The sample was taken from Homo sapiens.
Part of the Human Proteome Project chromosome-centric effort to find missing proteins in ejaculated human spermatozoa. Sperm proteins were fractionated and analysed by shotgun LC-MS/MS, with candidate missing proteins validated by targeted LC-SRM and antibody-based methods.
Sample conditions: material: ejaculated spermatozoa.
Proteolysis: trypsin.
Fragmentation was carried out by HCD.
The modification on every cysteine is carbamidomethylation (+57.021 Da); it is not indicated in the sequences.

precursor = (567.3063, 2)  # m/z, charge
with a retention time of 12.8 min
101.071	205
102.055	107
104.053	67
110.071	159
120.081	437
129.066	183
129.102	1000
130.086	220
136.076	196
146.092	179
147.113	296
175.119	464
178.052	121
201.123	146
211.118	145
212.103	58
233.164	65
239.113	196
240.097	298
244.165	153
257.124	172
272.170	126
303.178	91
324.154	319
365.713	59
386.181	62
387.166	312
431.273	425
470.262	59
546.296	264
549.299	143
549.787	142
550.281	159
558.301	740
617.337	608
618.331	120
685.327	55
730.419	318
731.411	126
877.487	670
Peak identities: parent-H2O^2 at 558.301; y7 at 877.487; y5 at 617.337; y1 at 175.119; imm. F at 120.081; y3 at 431.273; y6 at 730.419; b3-NH3 at 387.166; b2-NH3 at 240.097; y4 at 546.296; a1 at 101.071; b2-H2O at 239.113; b2 at 257.124; y2 at 303.178; b3-H2O at 386.181; y6^2 at 365.713; b6-H2O at 685.327
Putative peptide: QQFLADKQR (very high)
Modified residues: none
Formula: C49H80N16O15
Precursor error: -0.8 ppm
Explained intensity: 56%
From protein: Meiosis-specific nuclear structural protein 1 (MNS1, Q8NEH6)
Residues whose order the peaks leave open: none